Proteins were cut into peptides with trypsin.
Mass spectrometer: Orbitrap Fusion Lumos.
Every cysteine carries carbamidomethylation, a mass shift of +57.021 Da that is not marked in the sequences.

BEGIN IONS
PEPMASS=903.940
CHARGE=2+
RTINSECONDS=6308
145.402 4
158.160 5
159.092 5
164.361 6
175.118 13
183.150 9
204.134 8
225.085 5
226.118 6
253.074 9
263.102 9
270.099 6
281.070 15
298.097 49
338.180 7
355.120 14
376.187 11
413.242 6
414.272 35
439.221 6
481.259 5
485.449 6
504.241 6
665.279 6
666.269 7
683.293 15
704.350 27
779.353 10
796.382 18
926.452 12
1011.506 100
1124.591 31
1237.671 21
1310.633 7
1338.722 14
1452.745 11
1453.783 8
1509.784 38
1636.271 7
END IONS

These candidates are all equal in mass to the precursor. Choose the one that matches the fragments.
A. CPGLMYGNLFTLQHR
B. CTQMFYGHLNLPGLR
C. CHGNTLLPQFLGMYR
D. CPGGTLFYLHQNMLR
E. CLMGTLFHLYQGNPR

The answer is C, CHGNTLLPQFLGMYR.

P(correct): 0.99
Fragment matches: y1 175.118, internal PQ 226.118, a2 270.099, b2 298.097, y2 338.180, b3 355.120, b6-H2O 665.279, b6-NH3 666.269, b6 683.293, b7-NH3 779.353, b7 796.382, y8 1011.506, y9 1124.591, y10 1237.671, y11 1338.722, y13 1509.784